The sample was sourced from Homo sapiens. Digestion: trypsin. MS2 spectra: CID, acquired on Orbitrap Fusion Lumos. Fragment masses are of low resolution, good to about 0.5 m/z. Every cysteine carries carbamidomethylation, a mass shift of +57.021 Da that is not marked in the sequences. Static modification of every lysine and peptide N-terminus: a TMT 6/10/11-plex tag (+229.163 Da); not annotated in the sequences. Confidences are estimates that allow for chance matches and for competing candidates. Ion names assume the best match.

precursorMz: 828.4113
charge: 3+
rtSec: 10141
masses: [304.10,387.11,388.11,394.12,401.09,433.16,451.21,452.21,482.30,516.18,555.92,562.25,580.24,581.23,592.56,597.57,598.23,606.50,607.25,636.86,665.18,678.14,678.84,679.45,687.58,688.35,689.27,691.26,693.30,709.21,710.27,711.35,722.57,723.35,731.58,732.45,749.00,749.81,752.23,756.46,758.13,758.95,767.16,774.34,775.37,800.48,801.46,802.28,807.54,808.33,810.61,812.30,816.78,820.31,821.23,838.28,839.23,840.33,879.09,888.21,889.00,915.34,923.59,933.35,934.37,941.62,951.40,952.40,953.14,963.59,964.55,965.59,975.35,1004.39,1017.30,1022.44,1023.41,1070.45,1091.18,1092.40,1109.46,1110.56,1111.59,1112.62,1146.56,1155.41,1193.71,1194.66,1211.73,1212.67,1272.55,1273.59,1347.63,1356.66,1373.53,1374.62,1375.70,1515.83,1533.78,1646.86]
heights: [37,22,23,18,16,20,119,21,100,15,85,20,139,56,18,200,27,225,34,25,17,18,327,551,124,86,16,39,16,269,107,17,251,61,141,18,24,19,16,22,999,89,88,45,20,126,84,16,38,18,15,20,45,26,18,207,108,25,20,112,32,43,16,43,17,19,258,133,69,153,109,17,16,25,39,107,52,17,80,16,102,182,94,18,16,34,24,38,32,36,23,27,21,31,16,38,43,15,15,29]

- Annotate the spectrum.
  758.13 b12-H2O²⁺, 678.84 b10-H2O²⁺, 709.21 y5, 951.40 y7, 722.57 b11-H2O²⁺, 606.50 b9²⁺, 838.28 y6, 597.57 b9-H2O²⁺, 1110.56 b8, 963.59 b7, 731.58 b11²⁺, 580.24 y4, 952.40 y7 M+1, 800.48 b6, 451.21 y3, 888.21 b14²⁺, 964.55 b7 M+1, 839.23 y6 M+1, 710.27 y5 M+1, 1022.44 y8, 1109.46 y9, 482.30 b7²⁺, 1111.59 b8 M+1, 767.16 b12²⁺, 801.46 b6 M+1, 581.23 y4 M+1, 1023.41 y8 M+1, 933.35 y7-H2O, 691.26 y5-H2O, 1374.62 b10, 304.10 y2, 1211.73 b9, 820.31 y6-H2O, 636.86 y10²⁺, 1004.39 y8-H2O, 1193.71 b9-H2O, 1272.55 y10, 452.21 y3 M+1, 879.09 b14-H2O²⁺, 433.16 y3-H2O, 934.37 y7-H2O M+1

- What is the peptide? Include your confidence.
  1. LATTALYFTYSALEEEM[Oxidation]ER: 99%

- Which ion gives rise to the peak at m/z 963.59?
  m/z 963.59 is assigned as b7, that is, the first 7 residues (LATTALY), charge 1+.